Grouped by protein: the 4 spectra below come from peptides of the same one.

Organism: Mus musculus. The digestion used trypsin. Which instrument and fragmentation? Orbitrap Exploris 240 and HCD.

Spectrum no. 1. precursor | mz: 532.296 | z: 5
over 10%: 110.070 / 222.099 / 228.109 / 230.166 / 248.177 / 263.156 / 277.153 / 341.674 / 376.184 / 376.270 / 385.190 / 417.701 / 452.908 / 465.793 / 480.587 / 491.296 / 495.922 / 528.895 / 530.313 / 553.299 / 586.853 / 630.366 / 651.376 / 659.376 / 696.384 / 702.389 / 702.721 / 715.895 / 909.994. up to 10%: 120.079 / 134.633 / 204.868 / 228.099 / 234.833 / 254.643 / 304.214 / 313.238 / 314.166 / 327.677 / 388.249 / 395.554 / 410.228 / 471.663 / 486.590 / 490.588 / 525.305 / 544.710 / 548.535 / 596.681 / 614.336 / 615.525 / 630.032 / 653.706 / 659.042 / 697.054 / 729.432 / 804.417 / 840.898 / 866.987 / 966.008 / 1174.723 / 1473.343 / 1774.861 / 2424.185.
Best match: (tmt)-WHESTK(tmt)EELEALVRDK(tmt), near certain
Peak labels:
376.270,y1 +K(tmt)
491.296,y2 +D
465.793,y6++
530.313,y7++ +E
586.853,y8++ +L
651.376,y9++ +E
715.895,y10++ +E
596.681,y11+++ +K(tmt)
630.366,y12+++ +T
659.376,y13+++ +S
702.389,y14+++ +E
553.299,b2 +(tmt)-WH
277.153,b2++
341.674,b3++ +E
385.190,b4++ +S
614.336,b6++ +TK(tmt)
452.908,b7+++ +E
495.922,b8+++ +E
729.432,y4-NH3
376.184,b4-H2O++
388.249,a1
525.305,a2
528.895,parent-NH3^5
314.166,internal-LEA
110.070,H immonium
230.166,cleaved tag
702.721,y14+++ 13C

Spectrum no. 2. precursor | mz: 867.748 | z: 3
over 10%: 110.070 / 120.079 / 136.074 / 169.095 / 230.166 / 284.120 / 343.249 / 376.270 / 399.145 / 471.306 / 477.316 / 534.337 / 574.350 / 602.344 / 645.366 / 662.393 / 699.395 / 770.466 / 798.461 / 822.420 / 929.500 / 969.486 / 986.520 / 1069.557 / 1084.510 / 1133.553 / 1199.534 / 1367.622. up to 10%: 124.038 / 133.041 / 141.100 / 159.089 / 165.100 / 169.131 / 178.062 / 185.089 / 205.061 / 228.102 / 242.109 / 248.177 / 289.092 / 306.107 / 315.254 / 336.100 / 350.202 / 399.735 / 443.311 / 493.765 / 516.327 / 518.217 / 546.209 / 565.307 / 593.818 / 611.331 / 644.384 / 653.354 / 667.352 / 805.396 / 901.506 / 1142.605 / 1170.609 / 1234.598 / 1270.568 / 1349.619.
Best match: (tmt)-LQMPVMGM(ox)TPADDFC(cam)QGTK(tmt), near certain
Peak labels:
376.270,y1 +K(tmt)
477.316,y2 +T
534.337,y3 +G
662.393,y4 +Q
822.420,y5 +C(cam)
969.486,y6 +F
1084.510,y7 +D
1199.534,y8 +D
1270.568,y9 +A
1367.622,y10 +P
343.249,b1 +(tmt)-L
471.306,b2 +Q
602.344,b3 +M
699.395,b4 +P
798.461,b5 +V
929.500,b6 +M
986.520,b7 +G
1133.553,b8 +M(ox)
1234.598,b9 +T
516.327,y3-H2O
644.384,y4-H2O
645.366,y4-NH3
805.396,y5-NH3
1349.619,y10-H2O
1069.557,b8-CH4SO
1170.609,b9-CH4SO
315.254,a1
443.311,a2
574.350,a3
770.466,a5
901.506,a6
141.100,internal-PA-CO
169.095,internal-PA
205.061,internal-GM(ox)
284.120,internal-PAD
289.092,internal-C(cam)Q
306.107,internal-GM(ox)T
336.100,internal-MGM(ox)
399.145,internal-PADD
546.209,internal-PADDF
120.079,F immonium
133.041,C(cam) immonium
230.166,cleaved tag

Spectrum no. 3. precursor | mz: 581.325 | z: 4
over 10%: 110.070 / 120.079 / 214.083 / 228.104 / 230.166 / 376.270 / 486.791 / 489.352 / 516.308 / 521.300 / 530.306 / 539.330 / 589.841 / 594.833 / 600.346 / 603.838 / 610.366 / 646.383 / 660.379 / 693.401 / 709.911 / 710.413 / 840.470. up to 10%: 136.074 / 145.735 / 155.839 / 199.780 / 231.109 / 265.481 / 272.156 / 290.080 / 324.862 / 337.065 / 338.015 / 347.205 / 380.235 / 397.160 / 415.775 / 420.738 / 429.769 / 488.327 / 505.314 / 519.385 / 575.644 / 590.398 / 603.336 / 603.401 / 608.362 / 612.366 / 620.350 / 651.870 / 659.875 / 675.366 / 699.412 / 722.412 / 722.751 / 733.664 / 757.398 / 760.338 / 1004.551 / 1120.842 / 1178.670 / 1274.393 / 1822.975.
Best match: (tmt)-DK(tmt)GVNSFLVFM(ox)AYK(tmt), near certain
Peak labels:
376.270,y1 +K(tmt)
539.330,y2 +Y
610.366,y3 +A
757.398,y4 +M(ox)
380.235,b3++ +(tmt)-DK(tmt)G
429.769,b4++ +V
486.791,b5++ +N
530.306,b6++ +S
603.838,b7++ +F
660.379,b8++ +L
709.911,b9++ +V
693.401,y4-CH4SO
840.470,y5-CH4SO
521.300,b6-H2O++
594.833,b7-H2O++
651.870,b8-NH3++
120.079,F immonium
136.074,Y immonium
230.166,cleaved tag
710.413,b9++ 13C

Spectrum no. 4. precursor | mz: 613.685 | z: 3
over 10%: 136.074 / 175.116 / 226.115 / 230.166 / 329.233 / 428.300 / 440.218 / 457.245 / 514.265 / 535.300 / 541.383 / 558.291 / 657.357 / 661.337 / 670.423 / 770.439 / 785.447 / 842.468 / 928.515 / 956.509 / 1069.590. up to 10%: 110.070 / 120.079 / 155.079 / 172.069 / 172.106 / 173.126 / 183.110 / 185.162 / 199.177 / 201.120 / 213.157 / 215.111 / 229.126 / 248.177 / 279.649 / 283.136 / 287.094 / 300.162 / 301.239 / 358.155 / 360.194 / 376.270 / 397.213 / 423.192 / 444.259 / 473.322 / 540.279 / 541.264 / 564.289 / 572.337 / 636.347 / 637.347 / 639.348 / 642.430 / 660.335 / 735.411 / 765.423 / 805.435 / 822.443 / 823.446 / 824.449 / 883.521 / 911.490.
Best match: (tmt)-VVLEDGNLLVTPGAGR, very likely
Peak labels:
175.116,y1 +R
360.194,y4 +GAG
457.245,y5 +P
229.126,y5++
558.291,y6 +T
279.649,y6++
657.357,y7 +V
770.439,y8 +L
883.521,y9 +L
329.233,b1 +(tmt)-V
428.300,b2 +V
541.383,b3 +L
670.423,b4 +E
785.447,b5 +D
842.468,b6 +G
956.509,b7 +N
1069.590,b8 +L
215.111,y2-NH3
440.218,y5-NH3
540.279,y6-H2O
541.264,y6-NH3
639.348,y7-H2O
301.239,a1
642.430,a4
928.515,a7
155.079,internal-PG
172.069,internal-GN
173.126,internal-VT-CO
183.110,internal-VT-H2O
185.162,internal-VL-CO
201.120,internal-VT
213.157,internal-VL
226.115,internal-PGA
283.136,internal-PGAG
287.094,internal-DGN
358.155,internal-LED
230.166,cleaved tag

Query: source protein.
Dihydropyrimidinase-related protein 4 (Dpysl4, O35098).

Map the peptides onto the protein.
LQMPVMGMTPADDFCQGTK (76-94), WHESTKEELEALVRDK (144-159), DKGVNSFLVFMAYK (158-171), VVLEDGNLLVTPGAGR (452-467).

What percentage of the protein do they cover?
11% of the protein: 63 of 572 residues.